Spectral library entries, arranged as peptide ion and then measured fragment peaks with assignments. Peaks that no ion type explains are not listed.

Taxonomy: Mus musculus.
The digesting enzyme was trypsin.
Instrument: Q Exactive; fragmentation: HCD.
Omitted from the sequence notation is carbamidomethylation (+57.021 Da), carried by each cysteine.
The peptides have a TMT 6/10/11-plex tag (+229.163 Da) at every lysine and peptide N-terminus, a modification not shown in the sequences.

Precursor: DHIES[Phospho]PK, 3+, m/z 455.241
230.171   96 "intact tag", 237.168   5 "y2++", 241.632   13 "b2++", 298.175   3 "b3++", 345.198   91 "b1",
376.277   68 "y1", 464.246   7 "b2-H2O", 473.330   41 "y2", 482.257   100 "b2", 542.351   6 "y3-H3PO4",
567.347   4 "a3", 595.342   7 "b3", 671.395   11 "y4-H3PO4"
Confidence in the match: almost certain, 98%

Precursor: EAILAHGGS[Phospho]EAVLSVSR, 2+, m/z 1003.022
158.093   6 "y1-NH3", 175.119   21 "y1", 209.104   4 "int(AH)", 230.171   49 "intact tag", 245.125   6 "y2-NH3",
262.151   7 "y2", 331.219   25 "a1", 359.213   53 "b1", 361.220   5 "y3", 402.256   23 "a2",
430.251   93 "b2", 448.253   12 "y4", 489.782   9 "b8++", 515.340   26 "a3", 524.294   4 "b9-H3PO4++",
543.335   100 "b3", 561.336   14 "y5", 588.815   13 "b10-H3PO4++", 590.808   5 "y12-H3PO4++", 624.335   22 "b11-H3PO4++",
628.424   6 "a4", 656.419   68 "b4", 660.410   8 "y6", 673.868   8 "b12-H3PO4++", 713.433   4 "y7-H2O",
727.456   48 "b5", 731.442   19 "y7", 836.519   10 "a6", 860.483   7 "y8", 864.516   12 "b6",
921.532   5 "b7", 954.032   30 "precursor-H3PO4++", 986.527   9 "y10-H3PO4", 1043.550   37 "y11-H3PO4", 1180.609   33 "y12-H3PO4",
1251.646   27 "y13-H3PO4", 1346.724   7 "b12-H3PO4", 1364.733   22 "y14-H3PO4", 1477.821   8 "y15-H3PO4", 1548.853   7 "y16-H3PO4"
Confidence in the match: almost certain, 99%

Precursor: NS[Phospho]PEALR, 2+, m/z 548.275
157.109   4 "y1-H2O", 158.093   19 "y1-NH3", 175.119   67 "y1", 230.171   100 "intact tag", 271.177   6 "y2-NH3",
288.204   4 "y2", 298.140   12 "int(PEA)", 316.219   8 "a1", 342.214   4 "y3-NH3", 344.214   18 "b1",
359.240   18 "y3", 413.236   39 "b2-H3PO4", 511.212   4 "b2", 568.307   3 "y5-NH3", 585.337   27 "y5",
639.331   13 "b4-H3PO4", 654.357   5 "y6-H3PO4", 710.368   9 "b5-H3PO4"
Confidence in the match: almost certain, 99%

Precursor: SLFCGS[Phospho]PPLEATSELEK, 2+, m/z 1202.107
120.081   6 "immonium F", 183.149   4 "int(PL-CO)", 211.145   4 "int(PL)", 230.171   100 "intact tag", 243.134   3 "int(LE)",
289.208   8 "a1", 317.203   37 "b1", 340.187   5 "int(PLE)", 376.277   49 "y1", 402.292   17 "a2",
412.276   6 "b2-H2O", 430.287   35 "b2", 437.239   7 "int(PPLE)", 505.319   14 "y2", 508.277   3 "int(PPLEA)",
549.361   11 "a3", 577.356   27 "b3", 618.404   19 "y3", 709.393   14 "a4", 721.903   5 "y11++",
737.388   16 "b4", 747.445   5 "y4", 794.406   9 "b5", 834.477   9 "y5", 863.429   43 "b6-H3PO4",
935.525   11 "y6", 960.483   6 "b7-H3PO4", 988.548   3 "y7-H2O", 1006.565   10 "y7", 1117.594   3 "y8-H2O",
1135.607   5 "y8", 1153.113   5 "precursor-H3PO4++", 1299.673   3 "b10-H3PO4", 1345.745   5 "y10", 1442.797   12 "y11"
Confidence in the match: almost certain, 99%

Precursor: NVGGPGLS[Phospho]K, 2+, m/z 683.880
230.171   100 "intact tag", 316.219   10 "a1", 344.214   38 "b1", 376.276   22 "y1", 415.287   13 "a2",
443.282   12 "b2", 445.298   5 "y2-H3PO4", 500.304   12 "b3", 557.326   12 "b4", 558.383   5 "y3-H3PO4",
615.404   4 "y4-H3PO4", 634.892   42 "precursor-H3PO4++", 711.400   6 "b6", 712.457   12 "y5-H3PO4", 769.479   6 "y6-H3PO4",
796.492   4 "a7", 824.484   3 "b7", 826.500   16 "y7-H3PO4", 925.568   7 "y8-H3PO4"
Confidence in the match: almost certain, 99%